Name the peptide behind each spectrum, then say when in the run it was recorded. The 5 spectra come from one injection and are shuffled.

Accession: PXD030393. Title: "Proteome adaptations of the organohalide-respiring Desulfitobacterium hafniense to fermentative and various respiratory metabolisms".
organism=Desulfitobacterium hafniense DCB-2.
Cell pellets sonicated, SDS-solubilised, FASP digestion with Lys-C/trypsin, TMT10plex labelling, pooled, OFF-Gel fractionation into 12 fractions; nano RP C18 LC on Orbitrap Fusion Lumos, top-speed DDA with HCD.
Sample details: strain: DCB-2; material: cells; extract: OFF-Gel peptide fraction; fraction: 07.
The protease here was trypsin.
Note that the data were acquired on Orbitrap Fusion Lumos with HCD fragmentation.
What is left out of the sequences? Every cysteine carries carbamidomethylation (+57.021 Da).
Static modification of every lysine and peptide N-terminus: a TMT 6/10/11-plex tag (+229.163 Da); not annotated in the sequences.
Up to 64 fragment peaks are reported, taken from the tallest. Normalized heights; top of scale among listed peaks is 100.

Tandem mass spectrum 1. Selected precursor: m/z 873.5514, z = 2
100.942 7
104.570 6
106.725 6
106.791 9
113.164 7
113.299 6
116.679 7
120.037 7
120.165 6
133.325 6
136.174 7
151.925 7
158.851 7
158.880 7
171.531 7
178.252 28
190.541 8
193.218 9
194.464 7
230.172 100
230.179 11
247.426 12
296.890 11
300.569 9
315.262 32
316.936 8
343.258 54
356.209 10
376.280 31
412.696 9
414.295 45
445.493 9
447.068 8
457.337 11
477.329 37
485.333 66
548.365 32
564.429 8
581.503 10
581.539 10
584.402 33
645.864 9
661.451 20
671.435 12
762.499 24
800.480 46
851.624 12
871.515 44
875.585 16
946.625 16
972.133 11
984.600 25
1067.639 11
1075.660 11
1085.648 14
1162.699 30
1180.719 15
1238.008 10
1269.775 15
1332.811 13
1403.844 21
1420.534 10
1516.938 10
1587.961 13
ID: IAAVSEALTLATK, confident, 99%
Labelled peaks: 230.172 whole tag | 315.262 a1 | 343.258 b1 | 376.280 y1 | 414.295 b2 | 457.337 a3 | 477.329 y2 | 485.333 b3 | 548.365 y3 | 584.402 b4 | 661.451 y4 | 671.435 b5 | 762.499 y5 | 800.480 b6 | 871.515 b7 | 875.585 y6 | 946.625 y7 | 984.600 b8 | 1067.639 b9-H2O | 1075.660 y8 | 1085.648 b9 | 1162.699 y9 | 1180.719 b10-H2O | 1269.775 b11 | 1332.811 y11 | 1403.844 y12
RT (min): 115.6

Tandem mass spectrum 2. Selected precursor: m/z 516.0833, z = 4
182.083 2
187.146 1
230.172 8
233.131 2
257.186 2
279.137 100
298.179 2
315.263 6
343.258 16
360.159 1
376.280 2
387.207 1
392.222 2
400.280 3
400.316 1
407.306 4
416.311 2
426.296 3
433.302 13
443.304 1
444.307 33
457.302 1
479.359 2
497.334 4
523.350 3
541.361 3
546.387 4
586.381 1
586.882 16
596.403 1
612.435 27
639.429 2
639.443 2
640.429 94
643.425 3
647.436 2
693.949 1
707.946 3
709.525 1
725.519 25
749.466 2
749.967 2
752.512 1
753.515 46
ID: ILKPFDLETLGK, confident, 99%
Labelled peaks: 230.172 whole tag | 315.263 a1 | 343.258 b1 | 376.280 y1 | 407.306 b3++ | 433.302 y2 | 546.387 y3 | 586.882 b6++ | 643.425 b7++ | 647.436 y4 | 707.946 b8++ | 749.466 b9-H2O++ | 749.967 b9-H2O++ iso1
RT (min): 108.1

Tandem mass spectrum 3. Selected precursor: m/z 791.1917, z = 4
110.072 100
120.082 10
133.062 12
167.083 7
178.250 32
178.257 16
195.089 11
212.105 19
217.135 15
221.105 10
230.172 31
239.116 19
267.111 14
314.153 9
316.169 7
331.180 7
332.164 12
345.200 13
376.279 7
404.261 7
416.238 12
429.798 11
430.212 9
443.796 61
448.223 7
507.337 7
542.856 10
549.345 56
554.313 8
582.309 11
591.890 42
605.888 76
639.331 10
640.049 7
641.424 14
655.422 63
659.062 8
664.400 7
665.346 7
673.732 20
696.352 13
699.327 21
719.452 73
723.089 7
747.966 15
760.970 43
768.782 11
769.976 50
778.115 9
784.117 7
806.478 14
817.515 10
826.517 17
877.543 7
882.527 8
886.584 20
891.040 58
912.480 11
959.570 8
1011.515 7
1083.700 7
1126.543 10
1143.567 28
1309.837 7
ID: DALKPNLVQTLEHTPSFIHGGPFAN, confident, 99%
Labelled peaks: 110.072 imm. H | 120.082 imm. F | 133.062 y1 | 195.089 int HG | 212.105 int PN | 221.105 int HT-H2O | 230.172 whole tag | 239.116 int HT | 267.111 int EH | 314.153 int PSF-H2O | 316.169 int PFA | 332.164 int PSF | 345.200 b1 | 416.238 b2 | 430.212 y4-H2O | 443.796 b4++ | 448.223 y4 | 549.345 b6++ | 582.309 int PSFIH | 605.888 b7++ | 639.331 int PSFIHG | 640.049 b13+++ | 655.422 b8++ | 673.732 b14+++ | 699.327 y7 | 719.452 b9++ | 760.970 b10-H2O++ | 769.976 b10++ | 784.117 b17+++ | 817.515 b11-H2O++ | 826.517 b11++ | 882.527 b12-NH3++ | 886.584 b4 | 891.040 b12++ | 959.570 b13++ | 1126.543 y11-NH3 | 1143.567 y11 | 1309.837 b8
RT (min): 109.6

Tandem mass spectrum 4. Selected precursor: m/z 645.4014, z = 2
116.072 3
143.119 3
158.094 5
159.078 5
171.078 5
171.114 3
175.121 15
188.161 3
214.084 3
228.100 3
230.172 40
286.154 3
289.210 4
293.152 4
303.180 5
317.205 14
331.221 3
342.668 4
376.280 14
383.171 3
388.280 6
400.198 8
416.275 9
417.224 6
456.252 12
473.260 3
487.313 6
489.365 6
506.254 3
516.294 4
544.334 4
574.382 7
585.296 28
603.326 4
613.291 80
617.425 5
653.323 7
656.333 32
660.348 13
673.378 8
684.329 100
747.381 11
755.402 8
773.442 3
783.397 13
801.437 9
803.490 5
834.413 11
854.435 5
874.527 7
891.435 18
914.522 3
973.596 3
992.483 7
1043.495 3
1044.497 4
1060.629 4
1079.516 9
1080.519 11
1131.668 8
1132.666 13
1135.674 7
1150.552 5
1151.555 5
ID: SVAGEQLK, confident, 99%
Labelled peaks: 230.172 whole tag | 289.210 a1 | 317.205 b1 | 376.280 y1 | 388.280 a2 | 416.275 b2 | 487.313 b3 | 489.365 y2 | 544.334 b4 | 617.425 y3 | 673.378 b5 | 773.442 a6 | 801.437 b6 | 803.490 y5 | 874.527 y6 | 914.522 b7 | 973.596 y7
RT (min): 64.5

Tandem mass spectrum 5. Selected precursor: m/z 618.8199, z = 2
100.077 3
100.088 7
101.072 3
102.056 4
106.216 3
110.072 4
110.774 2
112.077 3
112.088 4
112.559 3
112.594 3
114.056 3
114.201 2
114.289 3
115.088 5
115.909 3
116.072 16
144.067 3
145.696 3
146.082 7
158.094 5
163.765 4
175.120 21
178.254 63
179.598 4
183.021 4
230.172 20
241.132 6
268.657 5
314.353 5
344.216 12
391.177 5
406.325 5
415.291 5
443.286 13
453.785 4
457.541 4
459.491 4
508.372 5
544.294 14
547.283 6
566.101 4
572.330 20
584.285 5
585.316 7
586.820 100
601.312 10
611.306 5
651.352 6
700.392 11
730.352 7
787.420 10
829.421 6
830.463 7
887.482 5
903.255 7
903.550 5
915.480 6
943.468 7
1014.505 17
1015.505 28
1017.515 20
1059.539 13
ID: NVEQSQM[Oxidation]R, confident, 99%
Labelled peaks: 101.072 imm. Q | 102.056 imm. E | 112.088 imm. R-NH3 | 158.094 y1-NH3 | 175.120 y1 | 230.172 whole tag | 344.216 b1 | 415.291 a2 | 443.286 b2 | 572.330 b3 | 586.820 parent-CH4SO++ | 601.312 y5-CH4SO | 700.392 b4 | 730.352 y6-CH4SO | 787.420 b5 | 829.421 y7-CH4SO | 887.482 a6 | 915.480 b6
RT (min): 38.4